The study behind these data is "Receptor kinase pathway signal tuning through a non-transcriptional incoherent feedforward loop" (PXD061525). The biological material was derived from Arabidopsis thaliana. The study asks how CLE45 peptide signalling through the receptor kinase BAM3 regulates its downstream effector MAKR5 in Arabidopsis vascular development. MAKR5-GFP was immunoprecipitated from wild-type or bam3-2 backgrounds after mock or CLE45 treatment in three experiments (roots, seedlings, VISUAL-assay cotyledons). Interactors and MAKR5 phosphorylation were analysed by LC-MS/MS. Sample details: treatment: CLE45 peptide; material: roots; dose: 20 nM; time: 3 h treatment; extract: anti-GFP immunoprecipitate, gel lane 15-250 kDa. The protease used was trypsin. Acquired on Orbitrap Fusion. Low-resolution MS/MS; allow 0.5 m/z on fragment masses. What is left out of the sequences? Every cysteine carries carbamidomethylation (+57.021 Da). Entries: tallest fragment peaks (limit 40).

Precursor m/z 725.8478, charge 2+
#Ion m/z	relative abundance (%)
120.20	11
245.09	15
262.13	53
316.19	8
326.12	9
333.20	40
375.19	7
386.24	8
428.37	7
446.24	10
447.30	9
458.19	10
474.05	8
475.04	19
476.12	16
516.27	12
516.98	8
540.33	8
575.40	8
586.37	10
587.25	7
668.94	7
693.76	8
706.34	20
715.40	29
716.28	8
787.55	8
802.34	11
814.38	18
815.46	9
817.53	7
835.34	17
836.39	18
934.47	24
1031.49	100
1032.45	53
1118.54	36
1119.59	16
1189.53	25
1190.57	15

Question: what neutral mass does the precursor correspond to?
With 1.00728 as the proton mass, (m/z − 1.00728) × 2 = 1449.681 Da.

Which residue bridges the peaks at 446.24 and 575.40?
gap=129.16; residue=glutamate (E); residue mass=129.04

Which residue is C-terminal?
Residue: lysine (K).

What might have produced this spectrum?
FNASPVEMEEVAK
How sure: almost certain, 99%
Other possibilities: nothing close

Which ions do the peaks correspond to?
  245.09 b2-NH3
  262.13 b2
  316.19 b3-NH3
  333.20 b3
  428.37 y4-H2O
  446.24 y4
  516.27 y9^2
  575.40 y5
  586.37 y11-H2O^2
  706.34 y6
  817.53 y7-H2O
  835.34 y7
  934.47 y8
  1031.49 y9
  1032.45 y9 iso1
  1118.54 y10
  1119.59 y10 iso1
  1189.53 y11
  1190.57 y11 iso1